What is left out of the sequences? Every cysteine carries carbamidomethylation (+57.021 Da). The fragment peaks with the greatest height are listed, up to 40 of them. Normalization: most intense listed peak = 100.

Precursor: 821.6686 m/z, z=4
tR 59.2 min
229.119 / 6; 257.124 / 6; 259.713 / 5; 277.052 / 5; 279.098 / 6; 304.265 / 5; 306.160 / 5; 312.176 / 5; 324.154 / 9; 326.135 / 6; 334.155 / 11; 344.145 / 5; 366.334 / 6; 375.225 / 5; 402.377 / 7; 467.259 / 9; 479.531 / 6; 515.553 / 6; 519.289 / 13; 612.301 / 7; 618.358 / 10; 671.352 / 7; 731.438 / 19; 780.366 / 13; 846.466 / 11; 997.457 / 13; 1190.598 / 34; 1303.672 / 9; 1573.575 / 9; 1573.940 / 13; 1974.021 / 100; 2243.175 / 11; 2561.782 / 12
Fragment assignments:
519.289 y5
618.358 y6 +V
731.438 y7 +I
846.466 y8 +D
1190.598 y11 +SQE
1303.672 y12 +L
1974.021 y18
257.124 b2 +QQ
467.259 b4 +PI
997.457 b9
229.119 internal-EV
324.154 internal-PPE
326.135 internal-EVD-H2O
344.145 internal-EVD
612.301 internal-PITDNA
671.352 internal-PPEPIH
Best candidate: QQPITDNAEVDVPPEPIHLSQEDIVSSAVR 90%
Molecular formula: C141H227N39O51
Intensity explained: 67%
Bonds covered: 10 of 29
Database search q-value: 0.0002
Protein match: LLGL domain-containing protein (A0A5K4FD99)
Position in protein: 944-973
Protein's organism: Schistosoma mansoni
Neutral mass: 3282.645 Da

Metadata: The sample comes from Schistosoma mansoni. Digestion: trypsin.